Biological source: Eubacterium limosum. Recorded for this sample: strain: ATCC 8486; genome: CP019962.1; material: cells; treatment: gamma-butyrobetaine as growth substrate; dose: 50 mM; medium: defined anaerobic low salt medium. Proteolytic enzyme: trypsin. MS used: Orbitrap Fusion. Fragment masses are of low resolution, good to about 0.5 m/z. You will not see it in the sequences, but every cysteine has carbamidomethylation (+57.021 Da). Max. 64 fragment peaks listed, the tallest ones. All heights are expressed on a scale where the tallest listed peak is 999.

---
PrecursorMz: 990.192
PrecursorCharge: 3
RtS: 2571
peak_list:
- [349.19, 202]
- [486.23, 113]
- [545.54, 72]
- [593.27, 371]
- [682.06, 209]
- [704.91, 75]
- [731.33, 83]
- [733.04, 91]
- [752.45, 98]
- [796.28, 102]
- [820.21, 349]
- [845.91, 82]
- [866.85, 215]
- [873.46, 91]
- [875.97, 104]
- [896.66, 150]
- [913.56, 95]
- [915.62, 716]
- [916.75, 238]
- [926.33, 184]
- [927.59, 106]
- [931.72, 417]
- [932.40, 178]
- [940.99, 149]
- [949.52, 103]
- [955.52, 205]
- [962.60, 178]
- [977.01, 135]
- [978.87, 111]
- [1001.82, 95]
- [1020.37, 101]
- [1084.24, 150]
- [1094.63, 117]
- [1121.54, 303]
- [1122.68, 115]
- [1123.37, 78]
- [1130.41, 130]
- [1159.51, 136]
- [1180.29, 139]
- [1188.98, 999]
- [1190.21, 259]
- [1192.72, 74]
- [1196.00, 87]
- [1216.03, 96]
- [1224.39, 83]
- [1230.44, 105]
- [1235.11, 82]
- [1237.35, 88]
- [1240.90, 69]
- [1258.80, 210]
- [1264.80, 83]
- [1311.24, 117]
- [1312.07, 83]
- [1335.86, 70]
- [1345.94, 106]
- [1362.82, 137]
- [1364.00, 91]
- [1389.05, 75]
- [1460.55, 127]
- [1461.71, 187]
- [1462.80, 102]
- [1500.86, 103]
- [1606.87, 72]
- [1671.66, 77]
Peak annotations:
349.19,y3
593.27,y5
682.06,b14++
731.33,b15++
796.28,b16++
820.21,y7
915.62,b19-H2O++
932.40,y8-NH3
949.52,y8
962.60,b10-H2O
1020.37,y9
1121.54,y10
1122.68,y10 iso1
1188.98,b24++
1192.72,b12
1237.35,b25-H2O++
1362.82,b14
1364.00,b14 iso1
1606.87,y15
Matches:
- VPVPTGSLTQLVAVVEGTVTAEQVN[+0.9840]EAMK, likely